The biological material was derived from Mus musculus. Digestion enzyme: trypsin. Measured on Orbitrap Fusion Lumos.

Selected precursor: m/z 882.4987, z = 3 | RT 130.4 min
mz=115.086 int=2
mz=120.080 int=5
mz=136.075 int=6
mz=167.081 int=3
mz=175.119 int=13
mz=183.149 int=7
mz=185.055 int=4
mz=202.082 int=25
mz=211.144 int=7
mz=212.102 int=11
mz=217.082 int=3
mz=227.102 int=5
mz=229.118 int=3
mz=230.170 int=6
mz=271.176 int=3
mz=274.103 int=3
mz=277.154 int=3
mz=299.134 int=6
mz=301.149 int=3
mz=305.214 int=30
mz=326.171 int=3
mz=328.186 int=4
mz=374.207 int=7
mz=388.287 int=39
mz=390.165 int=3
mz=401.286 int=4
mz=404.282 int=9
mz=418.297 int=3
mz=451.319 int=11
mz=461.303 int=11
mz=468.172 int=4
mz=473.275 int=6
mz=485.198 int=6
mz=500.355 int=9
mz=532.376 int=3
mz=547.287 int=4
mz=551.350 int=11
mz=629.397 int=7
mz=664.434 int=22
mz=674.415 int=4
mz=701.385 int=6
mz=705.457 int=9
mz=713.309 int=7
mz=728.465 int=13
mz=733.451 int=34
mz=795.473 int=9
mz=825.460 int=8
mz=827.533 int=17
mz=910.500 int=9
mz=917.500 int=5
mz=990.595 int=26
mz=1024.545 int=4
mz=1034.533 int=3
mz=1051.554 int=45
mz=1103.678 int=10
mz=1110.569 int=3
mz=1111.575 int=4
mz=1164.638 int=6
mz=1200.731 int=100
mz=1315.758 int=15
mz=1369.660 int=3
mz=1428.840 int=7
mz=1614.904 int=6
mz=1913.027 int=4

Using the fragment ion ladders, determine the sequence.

Converting the precursor at m/z 882.4987 (3+) to neutral mass gives 2644.474 Da.

Reading from the C-terminal end, the y series starts at water plus a proton (19.018):
y1 175.119: +156.101 = R
y3 401.286: +226.167 = possibly L/I + L/I
y4 500.355: +99.069 = V
y5 629.397: +129.042 = E
y6 728.465: +99.068 = V
y7 827.533: +99.068 = V
y8 990.595: +163.062 = Y
y9 1103.678: +113.083 = L/I
y10 1200.731: +97.053 = P
y11 1315.758: +115.027 = D
y12 1428.840: +113.082 = L/I
y? 1614.904: +186.064 = possibly W, or A + D, or E + G
y? 1913.027: +298.123 = unidentified residues
Taking the last y ion from MH+ leaves 732.45 = unidentified residues

b ladder, read from the N-terminal end, beginning with a proton (1.007):
b2 202.082: +201.075 = possibly N + S
b3 301.149: +99.067 = V
b4 733.451: +432.302 = K(+304.21)

So far the sequence reads [201.075 Da]VK(tmtpro)[298.123 Da][186.064 Da]LDPLYVVEV[226.167 Da]R, with masses in place of the unread parts. I and L are not distinguished.

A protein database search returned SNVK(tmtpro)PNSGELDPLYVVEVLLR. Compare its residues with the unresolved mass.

SN accounts for the 201.075 gap (calc. 201.075).
PNS accounts for the 298.123 gap (calc. 298.128).
GE accounts for the 186.064 gap (calc. 186.064).
LL accounts for the 226.167 gap (calc. 226.168).
Whole peptide: calculated 2644.476 Da, measured 2644.474.

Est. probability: 99%
Matched peaks:
mz,ion
1200.731,y10
733.451,b4
305.214,intact tag
990.595,y8
202.082,b2
827.533,y7
1315.758,y11
728.465,y6
175.119,y1
212.102,int(PN)
1103.678,y9
500.355,y4
705.457,a4
374.207,int(PLY)
629.397,y5
211.144,int(PL)
183.149,int(PL-CO)
1428.840,y12
701.385,int(PLYVVE)
473.275,int(PLYV)
299.134,int(PNS)
136.075,imm(Y)
1614.904,y14
485.198,int(PNSGE)
1913.027,y17
185.055,b2-NH3
401.286,y3
328.186,int(VVE)
301.149,b3
271.176,y2-NH3
326.171,int(LDP)
532.376,int(VK(tmtpro))
229.118,int(LD)
277.154,int(LY)
274.103,int(SGE)